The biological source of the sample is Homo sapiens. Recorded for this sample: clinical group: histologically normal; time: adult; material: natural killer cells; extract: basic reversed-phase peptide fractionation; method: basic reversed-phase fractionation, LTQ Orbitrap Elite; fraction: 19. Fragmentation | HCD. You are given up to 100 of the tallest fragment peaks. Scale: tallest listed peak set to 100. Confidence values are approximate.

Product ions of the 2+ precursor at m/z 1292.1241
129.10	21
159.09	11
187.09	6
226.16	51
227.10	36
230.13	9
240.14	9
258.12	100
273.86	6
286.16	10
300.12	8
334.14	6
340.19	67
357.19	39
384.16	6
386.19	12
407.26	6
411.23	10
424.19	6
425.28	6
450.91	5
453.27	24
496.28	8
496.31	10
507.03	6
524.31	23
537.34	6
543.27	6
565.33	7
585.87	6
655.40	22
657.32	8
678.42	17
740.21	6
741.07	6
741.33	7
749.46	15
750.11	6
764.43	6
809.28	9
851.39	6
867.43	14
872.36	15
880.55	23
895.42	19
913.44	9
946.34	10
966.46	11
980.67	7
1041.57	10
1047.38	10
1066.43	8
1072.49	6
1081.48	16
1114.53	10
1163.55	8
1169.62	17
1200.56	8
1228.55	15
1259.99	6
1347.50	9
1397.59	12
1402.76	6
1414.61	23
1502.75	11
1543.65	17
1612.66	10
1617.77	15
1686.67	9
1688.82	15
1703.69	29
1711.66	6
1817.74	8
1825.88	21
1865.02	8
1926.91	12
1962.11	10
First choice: AWVWNTHADFADEC(cam)PKPELLAI, high
Modified residues: carbamidomethylation on C14; Theoretical neutral mass: 2582.2264 Da; Error: +2.8 ppm; Matched intensity: 71%; Backbone bonds with an ion: 13 of 21; Order not fixed by the main ion series: A1-W2, A11-D12, P15-K16, P17-I22
Explained peaks: 159.09 [immonium W]; 226.16 [int. PK]; 227.10 [int. PE]; 230.13 [a2]; 258.12 [b2]; 286.16 [int. WV]; 334.14 [int. ADF]; 340.19 [int. PEL]; 357.19 [b3]; 386.19 [int. C(cam)PK]; 424.19 [int. NTHA]; 453.27 [int. PELL]; 524.31 [int. PELLA]; 543.27 [b4]; 565.33 [int. PKPEL]; 655.40 [y6]; 657.32 [b5]; 678.42 [int. PKPELL]; 741.33 [b6-NH3]; 867.43 [a7]; 880.55 [y8]; 895.42 [b7]; 913.44 [y16++]; 966.46 [b8]; 1081.48 [b9]; 1163.55 [y20++]; 1169.62 [y10]; 1200.56 [a10]; 1228.55 [b10]; 1397.59 [b12-NH3]; 1414.61 [b12]; 1502.75 [y13]; 1543.65 [b13]; 1617.77 [y14]; 1686.67 [b14-NH3]; 1688.82 [y15]; 1703.69 [b14]; 1825.88 [y16]; 1926.91 [y17]